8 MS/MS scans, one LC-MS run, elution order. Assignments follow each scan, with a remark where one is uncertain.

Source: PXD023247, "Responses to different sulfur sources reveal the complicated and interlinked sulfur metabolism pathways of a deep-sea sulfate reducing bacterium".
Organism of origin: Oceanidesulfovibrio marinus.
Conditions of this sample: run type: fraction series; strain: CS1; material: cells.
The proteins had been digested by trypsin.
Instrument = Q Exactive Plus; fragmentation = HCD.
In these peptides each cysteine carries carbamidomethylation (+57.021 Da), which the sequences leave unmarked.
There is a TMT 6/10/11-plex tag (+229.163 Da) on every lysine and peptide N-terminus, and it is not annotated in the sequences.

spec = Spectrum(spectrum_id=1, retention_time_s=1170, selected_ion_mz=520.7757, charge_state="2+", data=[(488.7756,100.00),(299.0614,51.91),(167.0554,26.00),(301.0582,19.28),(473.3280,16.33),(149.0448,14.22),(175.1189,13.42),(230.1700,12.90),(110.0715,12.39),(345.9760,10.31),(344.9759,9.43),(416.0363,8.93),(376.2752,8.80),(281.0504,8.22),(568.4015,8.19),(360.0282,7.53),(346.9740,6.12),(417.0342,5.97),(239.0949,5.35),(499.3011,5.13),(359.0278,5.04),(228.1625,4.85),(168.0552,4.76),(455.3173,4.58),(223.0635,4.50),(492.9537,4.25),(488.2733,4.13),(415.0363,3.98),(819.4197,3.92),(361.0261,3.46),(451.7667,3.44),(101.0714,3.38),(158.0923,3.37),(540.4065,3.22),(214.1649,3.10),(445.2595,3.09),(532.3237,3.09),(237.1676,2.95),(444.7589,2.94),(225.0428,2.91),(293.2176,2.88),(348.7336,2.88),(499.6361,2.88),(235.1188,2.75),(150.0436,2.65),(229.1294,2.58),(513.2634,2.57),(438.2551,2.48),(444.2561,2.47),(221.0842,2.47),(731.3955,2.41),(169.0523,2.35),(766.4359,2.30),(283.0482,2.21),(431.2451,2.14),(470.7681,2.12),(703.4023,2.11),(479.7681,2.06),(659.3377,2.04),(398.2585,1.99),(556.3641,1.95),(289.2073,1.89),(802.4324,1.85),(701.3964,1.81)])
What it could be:
  SM[Oxidation]MSLAR - 0.30
  SMM[Oxidation]SLAR - 0.30
These differ only in where the modification sits.
Observed mass: 1039.537 Da
Ion assignments under the best match:
175.1189 y1
158.0923 y1-NH3
229.1294 y2-NH3
731.3955 b5-CH4SO
802.4324 b6-CH4SO
289.2073 a1
488.7756 precursor-CH4SO++
230.1700 intact tag

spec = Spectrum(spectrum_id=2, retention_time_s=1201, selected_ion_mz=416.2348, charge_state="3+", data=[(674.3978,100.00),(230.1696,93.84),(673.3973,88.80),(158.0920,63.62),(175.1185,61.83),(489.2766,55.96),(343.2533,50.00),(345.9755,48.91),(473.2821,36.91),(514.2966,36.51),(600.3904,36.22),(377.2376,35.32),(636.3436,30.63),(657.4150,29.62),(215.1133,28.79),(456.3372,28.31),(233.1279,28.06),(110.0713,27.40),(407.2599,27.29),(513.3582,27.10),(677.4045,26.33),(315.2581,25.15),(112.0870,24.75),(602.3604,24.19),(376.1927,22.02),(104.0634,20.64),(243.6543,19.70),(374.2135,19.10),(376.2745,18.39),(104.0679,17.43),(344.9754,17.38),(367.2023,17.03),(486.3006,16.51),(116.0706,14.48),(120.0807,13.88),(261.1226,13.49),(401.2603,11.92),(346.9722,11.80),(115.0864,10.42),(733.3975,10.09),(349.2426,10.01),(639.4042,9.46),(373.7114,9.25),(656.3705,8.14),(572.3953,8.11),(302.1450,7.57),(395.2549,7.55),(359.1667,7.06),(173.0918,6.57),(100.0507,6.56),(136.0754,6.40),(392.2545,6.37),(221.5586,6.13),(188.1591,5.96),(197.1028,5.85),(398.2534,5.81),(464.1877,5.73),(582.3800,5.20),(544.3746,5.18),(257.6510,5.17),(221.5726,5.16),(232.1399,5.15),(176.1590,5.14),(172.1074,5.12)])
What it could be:
  FHPYVQAR - 0.99
Mods: only the fixed ones
Bond coverage: 6 of 7
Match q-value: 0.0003
Observed mass: 1245.683 Da
Ion assignments:
175.1185 y1
374.2135 y3
473.2821 y4
636.3436 y5
733.3975 y6
367.2023 y6++
377.2376 b1
514.2966 b2
257.6510 b2++
158.0920 y1-NH3
349.2426 a1
486.3006 a2
110.0713 imm(H)
112.0870 imm(R-NH3)
120.0807 imm(F)
136.0754 imm(Y)
230.1696 intact tag

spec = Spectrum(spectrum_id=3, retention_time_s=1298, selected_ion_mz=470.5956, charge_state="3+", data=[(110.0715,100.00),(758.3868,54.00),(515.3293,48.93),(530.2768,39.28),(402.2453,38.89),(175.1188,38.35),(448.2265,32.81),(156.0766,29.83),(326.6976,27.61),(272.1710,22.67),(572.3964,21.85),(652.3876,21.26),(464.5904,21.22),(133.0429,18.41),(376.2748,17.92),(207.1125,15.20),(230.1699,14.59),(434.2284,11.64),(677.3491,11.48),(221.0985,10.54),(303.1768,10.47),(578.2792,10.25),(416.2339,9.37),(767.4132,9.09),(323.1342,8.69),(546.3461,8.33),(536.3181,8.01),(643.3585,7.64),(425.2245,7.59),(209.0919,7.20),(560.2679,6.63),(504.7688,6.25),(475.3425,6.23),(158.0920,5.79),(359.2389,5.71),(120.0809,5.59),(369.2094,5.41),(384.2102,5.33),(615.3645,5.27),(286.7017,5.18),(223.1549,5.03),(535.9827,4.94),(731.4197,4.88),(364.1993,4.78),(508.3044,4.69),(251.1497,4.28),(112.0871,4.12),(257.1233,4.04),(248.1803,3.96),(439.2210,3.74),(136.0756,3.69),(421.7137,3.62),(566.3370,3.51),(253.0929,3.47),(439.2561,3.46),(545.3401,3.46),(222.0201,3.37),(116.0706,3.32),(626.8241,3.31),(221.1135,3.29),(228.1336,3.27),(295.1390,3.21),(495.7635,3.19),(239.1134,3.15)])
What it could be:
  GENLDHLVQR - 0.99
Mods: only the fixed ones
Bond coverage: 8 of 9
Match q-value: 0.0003
Observed mass: 1408.765 Da
Ion assignments:
175.1188 y1
303.1768 y2
402.2453 y3
515.3293 y4
652.3876 y5
326.6976 y5++
767.4132 y6
384.2102 y6++
416.2339 b2
530.2768 b3
643.3585 b4
758.3868 b5
448.2265 b6++
504.7688 b7++
158.0920 y1-NH3
439.2210 b6-H2O++
495.7635 b7-H2O++
615.3645 a4
464.5904 precursor-H2O+++
223.1549 int. HL-CO
228.1336 int. NL
251.1497 int. HL
253.0929 int. DH
110.0715 imm(H)
112.0871 imm(R-NH3)
230.1699 intact tag

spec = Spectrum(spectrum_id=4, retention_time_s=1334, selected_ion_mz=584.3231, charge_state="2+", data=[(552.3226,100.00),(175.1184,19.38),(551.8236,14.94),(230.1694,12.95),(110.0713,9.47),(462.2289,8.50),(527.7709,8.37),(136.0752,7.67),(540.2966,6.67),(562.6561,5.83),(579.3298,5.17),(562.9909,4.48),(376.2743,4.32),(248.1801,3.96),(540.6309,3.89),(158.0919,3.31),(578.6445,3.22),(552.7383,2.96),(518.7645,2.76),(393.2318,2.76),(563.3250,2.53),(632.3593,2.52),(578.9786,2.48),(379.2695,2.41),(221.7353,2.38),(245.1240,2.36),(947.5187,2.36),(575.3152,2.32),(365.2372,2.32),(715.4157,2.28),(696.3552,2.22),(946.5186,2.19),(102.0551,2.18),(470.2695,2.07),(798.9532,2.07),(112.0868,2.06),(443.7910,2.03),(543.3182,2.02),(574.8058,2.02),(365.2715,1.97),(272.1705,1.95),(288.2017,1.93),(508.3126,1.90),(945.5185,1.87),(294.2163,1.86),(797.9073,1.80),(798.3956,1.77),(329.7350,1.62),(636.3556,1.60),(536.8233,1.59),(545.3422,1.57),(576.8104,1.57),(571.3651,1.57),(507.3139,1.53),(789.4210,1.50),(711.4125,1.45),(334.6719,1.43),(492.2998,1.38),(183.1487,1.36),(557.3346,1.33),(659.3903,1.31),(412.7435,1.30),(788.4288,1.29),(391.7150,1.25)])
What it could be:
  YVGM[Oxidation]PLSR - 0.90
Mods: oxidation on M4
Bond coverage: 4 of 7
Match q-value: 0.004
Observed mass: 1166.632 Da
Ion assignments:
175.1184 y1
393.2318 b1
492.2998 b2
696.3552 b4
158.0919 y1-NH3
245.1240 y2-NH3
711.4125 y7-CH4SO
632.3593 b4-CH4SO
365.2372 a1
552.3226 precursor-CH4SO++
575.3152 precursor-H2O++
112.0868 imm(R-NH3)
136.0752 imm(Y)
230.1694 intact tag

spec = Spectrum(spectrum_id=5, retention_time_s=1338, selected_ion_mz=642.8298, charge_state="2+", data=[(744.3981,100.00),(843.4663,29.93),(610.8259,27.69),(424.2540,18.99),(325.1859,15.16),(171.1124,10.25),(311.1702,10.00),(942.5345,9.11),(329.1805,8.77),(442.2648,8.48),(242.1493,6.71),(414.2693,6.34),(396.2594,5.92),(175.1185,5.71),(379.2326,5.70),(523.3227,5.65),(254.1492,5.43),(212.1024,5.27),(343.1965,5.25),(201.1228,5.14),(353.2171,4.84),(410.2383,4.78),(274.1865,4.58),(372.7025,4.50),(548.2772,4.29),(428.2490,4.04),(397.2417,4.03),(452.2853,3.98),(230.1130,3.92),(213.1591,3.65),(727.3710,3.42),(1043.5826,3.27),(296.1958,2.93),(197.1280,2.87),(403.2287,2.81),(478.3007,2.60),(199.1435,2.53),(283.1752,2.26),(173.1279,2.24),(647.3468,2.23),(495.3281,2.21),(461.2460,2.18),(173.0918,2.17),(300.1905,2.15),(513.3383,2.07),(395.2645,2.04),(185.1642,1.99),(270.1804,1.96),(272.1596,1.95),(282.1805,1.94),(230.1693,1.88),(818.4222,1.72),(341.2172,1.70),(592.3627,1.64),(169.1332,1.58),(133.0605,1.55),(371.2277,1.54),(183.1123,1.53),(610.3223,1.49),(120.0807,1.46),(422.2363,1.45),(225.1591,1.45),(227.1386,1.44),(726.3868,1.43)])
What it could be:
  TAAFM[Oxidation]DEVR - 0.90
Mods: oxidation on M5
Bond coverage: 3 of 8
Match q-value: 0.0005
Observed mass: 1283.645 Da
Ion assignments:
175.1185 y1
274.1865 y2
403.2287 y3
818.4222 b6-CH4SO
610.8259 precursor-CH4SO++
120.0807 imm(F)
230.1693 intact tag

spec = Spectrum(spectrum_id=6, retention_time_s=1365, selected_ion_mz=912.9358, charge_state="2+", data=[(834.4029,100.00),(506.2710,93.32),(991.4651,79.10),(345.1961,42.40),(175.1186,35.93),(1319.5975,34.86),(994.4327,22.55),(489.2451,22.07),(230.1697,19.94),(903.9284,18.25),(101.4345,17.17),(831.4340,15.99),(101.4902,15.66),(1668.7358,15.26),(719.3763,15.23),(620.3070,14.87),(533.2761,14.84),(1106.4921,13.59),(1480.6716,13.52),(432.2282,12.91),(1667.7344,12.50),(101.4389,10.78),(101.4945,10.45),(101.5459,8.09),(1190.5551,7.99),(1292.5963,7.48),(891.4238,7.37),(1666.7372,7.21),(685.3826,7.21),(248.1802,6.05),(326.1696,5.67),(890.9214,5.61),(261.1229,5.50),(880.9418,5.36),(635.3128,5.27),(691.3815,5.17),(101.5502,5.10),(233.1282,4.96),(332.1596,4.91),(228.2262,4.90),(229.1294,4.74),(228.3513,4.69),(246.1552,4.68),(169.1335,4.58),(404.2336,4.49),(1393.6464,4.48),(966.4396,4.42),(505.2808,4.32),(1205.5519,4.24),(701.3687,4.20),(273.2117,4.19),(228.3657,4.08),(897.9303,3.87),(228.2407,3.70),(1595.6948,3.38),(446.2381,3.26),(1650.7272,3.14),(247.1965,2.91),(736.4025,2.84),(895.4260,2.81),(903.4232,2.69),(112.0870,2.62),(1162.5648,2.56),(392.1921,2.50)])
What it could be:
  DSTSVDCPVEPYAR - 0.99
Mods: only the fixed ones
Bond coverage: 11 of 13
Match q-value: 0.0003
Observed mass: 1823.857 Da
Ion assignments:
175.1186 y1
246.1552 y2
506.2710 y4
635.3128 y5
831.4340 y7
991.4651 y8
1106.4921 y9
1205.5519 y10
1292.5963 y11
1393.6464 y12
1480.6716 y13
345.1961 b1
432.2282 b2
533.2761 b3
620.3070 b4
719.3763 b5
834.4029 b6
994.4327 b7
1190.5551 b9
1319.5975 b10
229.1294 y2-NH3
392.1921 y3-NH3
489.2451 y4-NH3
701.3687 b5-H2O
404.2336 a2
505.2808 a3
691.3815 a5
966.4396 a7
1162.5648 a9
903.9284 precursor-H2O++
233.1282 int. PY-CO
261.1229 int. PY
326.1696 int. PVE
332.1596 int. PYA
112.0870 imm(R-NH3)
230.1697 intact tag

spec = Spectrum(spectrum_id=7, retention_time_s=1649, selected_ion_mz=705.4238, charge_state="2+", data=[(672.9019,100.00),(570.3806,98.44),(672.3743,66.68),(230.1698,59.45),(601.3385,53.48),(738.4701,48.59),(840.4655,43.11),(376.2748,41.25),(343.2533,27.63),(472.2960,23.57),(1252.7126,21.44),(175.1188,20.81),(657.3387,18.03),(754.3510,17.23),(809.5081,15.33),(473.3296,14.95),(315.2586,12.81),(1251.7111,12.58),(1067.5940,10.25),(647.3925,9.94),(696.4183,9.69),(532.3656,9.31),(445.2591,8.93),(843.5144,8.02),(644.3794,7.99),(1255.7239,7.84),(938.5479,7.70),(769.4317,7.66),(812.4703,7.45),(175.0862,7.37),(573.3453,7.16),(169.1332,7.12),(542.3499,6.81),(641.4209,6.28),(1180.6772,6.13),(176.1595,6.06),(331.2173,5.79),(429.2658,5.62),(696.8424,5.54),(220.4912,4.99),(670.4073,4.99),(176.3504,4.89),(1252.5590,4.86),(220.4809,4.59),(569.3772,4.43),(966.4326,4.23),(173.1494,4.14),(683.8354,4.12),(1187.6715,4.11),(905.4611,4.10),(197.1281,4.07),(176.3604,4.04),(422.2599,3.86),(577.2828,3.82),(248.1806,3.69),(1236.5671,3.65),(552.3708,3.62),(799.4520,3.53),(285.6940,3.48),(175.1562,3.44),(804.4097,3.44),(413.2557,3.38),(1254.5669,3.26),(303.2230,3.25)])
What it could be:
  LEEAPAPPK - 0.99
Mods: only the fixed ones
Bond coverage: 8 of 8
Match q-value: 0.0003
Observed mass: 1408.833 Da
Ion assignments:
376.2748 y1
473.3296 y2
570.3806 y3
641.4209 y4
738.4701 y5
809.5081 y6
938.5479 y7
1067.5940 y8
343.2533 b1
472.2960 b2
601.3385 b3
672.3743 b4
769.4317 b5
840.4655 b6
552.3708 y3-H2O
315.2586 a1
573.3453 a3
644.3794 a4
812.4703 a6
696.4183 precursor-H2O++
230.1698 intact tag

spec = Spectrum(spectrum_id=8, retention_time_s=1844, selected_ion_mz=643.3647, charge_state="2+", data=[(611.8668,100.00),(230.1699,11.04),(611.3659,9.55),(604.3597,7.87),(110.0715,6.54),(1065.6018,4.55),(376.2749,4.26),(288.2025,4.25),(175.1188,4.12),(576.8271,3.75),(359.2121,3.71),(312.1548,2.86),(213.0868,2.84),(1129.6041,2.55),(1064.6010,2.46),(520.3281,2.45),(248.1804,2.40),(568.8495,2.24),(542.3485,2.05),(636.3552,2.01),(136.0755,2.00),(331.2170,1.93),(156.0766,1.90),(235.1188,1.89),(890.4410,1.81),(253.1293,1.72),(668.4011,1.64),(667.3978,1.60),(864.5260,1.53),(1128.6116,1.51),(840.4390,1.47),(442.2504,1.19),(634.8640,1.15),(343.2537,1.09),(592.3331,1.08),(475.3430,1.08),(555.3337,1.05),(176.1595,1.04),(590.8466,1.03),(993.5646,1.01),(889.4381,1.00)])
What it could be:
  EM[Oxidation]LFGSK - 0.90
Mods: oxidation on M2
Bond coverage: 4 of 6
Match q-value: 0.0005
Observed mass: 1284.715 Da
Ion assignments:
376.2749 y1
520.3281 y3
667.3978 y4
359.2121 b1
442.2504 b2-CH4SO
555.3337 b3-CH4SO
331.2170 a1
611.3659 precursor-CH4SO++
634.8640 precursor-NH3++
230.1699 intact tag